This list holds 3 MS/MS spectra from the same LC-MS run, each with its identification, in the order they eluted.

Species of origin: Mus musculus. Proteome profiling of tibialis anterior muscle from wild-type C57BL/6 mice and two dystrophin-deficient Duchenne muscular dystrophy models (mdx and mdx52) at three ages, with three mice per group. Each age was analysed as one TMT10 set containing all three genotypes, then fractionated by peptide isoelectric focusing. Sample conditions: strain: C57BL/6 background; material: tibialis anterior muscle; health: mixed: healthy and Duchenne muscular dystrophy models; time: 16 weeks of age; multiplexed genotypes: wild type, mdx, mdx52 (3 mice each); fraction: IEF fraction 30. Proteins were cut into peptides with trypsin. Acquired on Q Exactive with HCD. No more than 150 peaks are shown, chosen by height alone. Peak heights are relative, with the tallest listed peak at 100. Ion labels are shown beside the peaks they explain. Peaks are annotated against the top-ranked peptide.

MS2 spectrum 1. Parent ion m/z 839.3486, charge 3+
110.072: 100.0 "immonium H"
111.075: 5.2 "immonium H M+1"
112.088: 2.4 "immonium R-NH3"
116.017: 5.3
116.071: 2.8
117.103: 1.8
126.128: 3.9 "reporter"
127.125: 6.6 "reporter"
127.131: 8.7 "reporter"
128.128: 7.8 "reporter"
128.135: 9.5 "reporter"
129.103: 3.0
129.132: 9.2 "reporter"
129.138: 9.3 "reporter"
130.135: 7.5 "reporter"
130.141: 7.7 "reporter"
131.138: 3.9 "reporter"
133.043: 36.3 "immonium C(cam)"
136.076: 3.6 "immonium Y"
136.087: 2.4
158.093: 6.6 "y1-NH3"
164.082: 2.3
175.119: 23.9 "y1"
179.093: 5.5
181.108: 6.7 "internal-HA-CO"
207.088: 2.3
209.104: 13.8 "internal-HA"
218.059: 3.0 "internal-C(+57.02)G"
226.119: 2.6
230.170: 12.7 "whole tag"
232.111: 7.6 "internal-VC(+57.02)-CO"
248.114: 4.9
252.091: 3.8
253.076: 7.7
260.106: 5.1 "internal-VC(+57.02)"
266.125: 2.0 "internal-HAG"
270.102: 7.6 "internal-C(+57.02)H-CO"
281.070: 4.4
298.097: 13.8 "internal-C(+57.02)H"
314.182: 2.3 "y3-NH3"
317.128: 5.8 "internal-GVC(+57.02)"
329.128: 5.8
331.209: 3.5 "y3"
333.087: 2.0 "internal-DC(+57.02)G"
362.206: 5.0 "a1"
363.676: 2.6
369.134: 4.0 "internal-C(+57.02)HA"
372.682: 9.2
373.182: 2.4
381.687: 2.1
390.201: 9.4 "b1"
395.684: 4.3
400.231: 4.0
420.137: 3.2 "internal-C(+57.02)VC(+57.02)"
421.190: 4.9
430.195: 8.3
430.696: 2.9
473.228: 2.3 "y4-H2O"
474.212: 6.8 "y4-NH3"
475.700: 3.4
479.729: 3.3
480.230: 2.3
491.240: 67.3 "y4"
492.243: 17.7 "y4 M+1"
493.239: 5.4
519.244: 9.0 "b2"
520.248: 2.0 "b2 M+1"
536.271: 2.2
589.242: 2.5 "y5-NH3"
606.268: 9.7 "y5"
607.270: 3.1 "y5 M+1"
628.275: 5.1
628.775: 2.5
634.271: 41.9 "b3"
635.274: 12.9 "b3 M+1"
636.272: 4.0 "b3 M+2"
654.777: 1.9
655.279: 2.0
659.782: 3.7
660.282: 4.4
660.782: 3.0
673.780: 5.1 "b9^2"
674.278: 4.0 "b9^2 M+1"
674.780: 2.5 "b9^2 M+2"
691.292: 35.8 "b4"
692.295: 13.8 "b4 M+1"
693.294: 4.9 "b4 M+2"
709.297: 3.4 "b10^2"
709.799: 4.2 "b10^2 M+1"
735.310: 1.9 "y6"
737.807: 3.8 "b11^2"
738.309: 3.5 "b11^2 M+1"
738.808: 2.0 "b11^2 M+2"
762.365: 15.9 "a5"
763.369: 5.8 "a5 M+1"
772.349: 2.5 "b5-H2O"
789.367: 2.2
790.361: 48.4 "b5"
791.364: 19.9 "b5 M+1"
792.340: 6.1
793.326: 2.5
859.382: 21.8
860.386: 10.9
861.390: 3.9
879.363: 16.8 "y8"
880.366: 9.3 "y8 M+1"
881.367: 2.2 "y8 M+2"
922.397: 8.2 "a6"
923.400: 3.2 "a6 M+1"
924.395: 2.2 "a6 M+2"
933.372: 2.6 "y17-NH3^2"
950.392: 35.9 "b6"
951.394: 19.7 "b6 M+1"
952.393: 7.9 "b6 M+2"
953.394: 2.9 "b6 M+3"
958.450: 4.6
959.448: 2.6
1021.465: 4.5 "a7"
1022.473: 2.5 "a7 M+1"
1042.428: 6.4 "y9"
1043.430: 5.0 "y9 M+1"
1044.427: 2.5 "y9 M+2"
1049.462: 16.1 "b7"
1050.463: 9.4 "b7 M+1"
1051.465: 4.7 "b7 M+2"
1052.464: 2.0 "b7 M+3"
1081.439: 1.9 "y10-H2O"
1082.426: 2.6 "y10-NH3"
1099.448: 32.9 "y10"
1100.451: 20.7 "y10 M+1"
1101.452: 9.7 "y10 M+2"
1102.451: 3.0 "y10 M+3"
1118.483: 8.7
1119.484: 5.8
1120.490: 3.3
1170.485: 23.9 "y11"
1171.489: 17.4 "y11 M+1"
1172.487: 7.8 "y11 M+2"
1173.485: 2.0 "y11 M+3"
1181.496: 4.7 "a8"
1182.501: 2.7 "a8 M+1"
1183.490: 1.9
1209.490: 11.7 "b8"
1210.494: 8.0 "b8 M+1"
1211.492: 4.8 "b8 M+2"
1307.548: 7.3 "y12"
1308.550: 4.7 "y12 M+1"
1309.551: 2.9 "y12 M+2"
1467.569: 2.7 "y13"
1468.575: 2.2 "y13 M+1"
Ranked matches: {"(+229.16)-C(+57.02)EDGVC(+57.02)VC(+57.02)HAGYSGEDC(+57.02)GVR": "very high"}

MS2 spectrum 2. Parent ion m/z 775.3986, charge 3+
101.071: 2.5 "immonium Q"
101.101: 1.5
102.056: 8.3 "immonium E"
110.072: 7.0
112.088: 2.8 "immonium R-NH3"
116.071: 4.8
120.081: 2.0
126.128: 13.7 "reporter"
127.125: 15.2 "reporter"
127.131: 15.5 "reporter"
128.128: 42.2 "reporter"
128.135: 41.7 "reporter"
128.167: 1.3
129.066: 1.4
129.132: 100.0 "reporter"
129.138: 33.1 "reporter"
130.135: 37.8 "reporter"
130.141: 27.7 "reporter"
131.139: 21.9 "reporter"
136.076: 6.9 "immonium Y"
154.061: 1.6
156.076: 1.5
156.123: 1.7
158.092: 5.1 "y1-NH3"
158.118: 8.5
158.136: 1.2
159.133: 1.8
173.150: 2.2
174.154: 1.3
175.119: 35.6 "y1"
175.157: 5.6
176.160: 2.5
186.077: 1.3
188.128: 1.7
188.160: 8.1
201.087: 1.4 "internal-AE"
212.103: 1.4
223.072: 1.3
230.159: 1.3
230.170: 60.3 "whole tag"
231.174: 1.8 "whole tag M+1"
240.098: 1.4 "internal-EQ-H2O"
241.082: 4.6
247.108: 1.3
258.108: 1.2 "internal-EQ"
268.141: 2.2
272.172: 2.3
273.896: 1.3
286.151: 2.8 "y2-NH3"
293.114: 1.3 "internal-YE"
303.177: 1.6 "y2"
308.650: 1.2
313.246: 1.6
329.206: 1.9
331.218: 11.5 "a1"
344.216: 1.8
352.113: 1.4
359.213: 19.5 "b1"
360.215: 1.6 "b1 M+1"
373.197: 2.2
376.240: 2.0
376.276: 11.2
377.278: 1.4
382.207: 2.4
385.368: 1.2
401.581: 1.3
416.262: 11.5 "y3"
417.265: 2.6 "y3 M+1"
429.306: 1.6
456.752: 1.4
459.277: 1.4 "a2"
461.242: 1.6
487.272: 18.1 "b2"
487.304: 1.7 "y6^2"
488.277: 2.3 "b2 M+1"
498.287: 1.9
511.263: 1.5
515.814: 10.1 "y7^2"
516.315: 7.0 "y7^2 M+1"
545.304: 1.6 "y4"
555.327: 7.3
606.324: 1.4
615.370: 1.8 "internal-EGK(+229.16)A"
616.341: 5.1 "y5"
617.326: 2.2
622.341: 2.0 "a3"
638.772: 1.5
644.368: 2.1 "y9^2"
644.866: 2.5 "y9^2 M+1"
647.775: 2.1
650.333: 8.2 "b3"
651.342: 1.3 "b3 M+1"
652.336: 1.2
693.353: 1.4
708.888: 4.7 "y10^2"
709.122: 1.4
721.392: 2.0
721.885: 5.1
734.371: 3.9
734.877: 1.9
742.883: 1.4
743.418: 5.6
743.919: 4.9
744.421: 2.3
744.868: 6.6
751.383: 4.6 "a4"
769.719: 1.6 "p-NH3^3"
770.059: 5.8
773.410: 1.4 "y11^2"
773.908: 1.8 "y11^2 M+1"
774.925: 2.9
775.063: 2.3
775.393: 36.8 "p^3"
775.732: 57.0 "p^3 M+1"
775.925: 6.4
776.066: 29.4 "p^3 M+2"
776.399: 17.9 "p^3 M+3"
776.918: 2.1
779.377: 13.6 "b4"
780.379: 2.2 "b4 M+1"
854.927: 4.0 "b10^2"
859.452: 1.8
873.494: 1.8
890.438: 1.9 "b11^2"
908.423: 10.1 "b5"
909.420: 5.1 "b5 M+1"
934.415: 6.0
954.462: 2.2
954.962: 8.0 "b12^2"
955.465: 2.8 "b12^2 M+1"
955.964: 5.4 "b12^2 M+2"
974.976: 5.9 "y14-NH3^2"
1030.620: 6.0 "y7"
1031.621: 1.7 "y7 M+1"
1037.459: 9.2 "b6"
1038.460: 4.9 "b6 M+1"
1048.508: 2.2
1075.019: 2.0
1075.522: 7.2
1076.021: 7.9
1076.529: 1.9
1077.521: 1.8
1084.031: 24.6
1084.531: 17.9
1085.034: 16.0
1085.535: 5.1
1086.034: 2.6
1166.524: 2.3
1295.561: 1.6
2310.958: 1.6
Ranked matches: {"(+229.16)-EQYEEEQEGK(+229.16)AELQR": "very high"}

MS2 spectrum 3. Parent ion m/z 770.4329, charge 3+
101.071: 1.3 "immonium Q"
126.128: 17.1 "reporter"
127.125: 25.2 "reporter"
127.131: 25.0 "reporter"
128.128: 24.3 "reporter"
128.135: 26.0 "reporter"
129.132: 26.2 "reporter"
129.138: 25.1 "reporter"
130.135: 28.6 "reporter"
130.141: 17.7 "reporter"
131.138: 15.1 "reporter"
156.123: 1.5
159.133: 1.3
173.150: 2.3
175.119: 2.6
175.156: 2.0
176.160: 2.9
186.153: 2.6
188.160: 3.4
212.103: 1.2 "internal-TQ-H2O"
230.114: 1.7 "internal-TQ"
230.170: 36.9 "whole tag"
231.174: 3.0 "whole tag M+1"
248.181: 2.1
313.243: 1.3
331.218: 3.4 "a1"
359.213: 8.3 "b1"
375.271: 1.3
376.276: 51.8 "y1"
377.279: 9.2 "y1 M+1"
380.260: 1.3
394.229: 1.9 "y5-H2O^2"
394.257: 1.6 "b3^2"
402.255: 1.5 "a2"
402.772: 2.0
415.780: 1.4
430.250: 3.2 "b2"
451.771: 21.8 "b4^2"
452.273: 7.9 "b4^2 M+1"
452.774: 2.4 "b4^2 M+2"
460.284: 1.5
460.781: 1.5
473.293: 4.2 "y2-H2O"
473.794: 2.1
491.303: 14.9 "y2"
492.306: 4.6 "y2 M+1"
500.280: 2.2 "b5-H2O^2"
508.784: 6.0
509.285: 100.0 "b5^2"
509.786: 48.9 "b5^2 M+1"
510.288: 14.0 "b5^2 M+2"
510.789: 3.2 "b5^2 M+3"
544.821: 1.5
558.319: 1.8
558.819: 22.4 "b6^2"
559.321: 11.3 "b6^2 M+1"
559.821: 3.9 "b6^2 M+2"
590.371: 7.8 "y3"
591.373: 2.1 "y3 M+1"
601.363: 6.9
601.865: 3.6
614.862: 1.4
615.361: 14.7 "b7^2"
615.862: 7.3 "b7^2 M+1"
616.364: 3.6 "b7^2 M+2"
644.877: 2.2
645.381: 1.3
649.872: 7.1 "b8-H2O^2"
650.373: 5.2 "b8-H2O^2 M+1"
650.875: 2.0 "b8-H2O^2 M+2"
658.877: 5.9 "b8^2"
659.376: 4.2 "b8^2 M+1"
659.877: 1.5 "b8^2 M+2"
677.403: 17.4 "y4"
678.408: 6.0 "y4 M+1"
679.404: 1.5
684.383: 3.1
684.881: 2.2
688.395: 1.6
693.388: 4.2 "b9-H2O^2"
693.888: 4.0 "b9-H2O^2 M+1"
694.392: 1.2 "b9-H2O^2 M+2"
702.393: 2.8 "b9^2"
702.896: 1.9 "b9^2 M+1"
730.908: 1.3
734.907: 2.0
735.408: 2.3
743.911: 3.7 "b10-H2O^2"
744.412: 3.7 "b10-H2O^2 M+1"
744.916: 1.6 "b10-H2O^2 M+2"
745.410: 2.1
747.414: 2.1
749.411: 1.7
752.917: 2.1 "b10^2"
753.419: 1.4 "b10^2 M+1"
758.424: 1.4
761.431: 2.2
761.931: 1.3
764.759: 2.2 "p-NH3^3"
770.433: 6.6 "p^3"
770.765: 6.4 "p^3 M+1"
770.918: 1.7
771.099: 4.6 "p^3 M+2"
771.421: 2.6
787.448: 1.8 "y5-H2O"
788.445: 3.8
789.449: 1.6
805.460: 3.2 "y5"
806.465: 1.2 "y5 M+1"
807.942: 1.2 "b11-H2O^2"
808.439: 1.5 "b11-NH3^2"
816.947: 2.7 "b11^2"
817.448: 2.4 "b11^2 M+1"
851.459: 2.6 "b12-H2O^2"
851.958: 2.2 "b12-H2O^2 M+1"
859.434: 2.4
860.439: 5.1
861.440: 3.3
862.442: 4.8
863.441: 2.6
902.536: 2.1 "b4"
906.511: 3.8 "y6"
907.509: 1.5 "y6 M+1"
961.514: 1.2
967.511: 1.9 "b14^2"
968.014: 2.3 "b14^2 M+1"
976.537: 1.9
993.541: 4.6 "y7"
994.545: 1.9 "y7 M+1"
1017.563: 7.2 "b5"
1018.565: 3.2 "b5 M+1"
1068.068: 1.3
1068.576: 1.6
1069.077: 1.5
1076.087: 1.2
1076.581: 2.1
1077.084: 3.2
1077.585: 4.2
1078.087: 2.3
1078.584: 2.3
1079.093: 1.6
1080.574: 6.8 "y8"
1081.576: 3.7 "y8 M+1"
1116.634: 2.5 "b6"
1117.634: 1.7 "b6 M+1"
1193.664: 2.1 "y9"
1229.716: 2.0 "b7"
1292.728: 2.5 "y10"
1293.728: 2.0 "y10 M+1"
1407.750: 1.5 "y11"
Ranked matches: {"(+229.16)-EAK(+229.16)DDVISSTQSVDK(+229.16)": "very high"}
Source protein: Xin actin-binding repeat-containing protein 2 (Xirp2, Q4U4S6)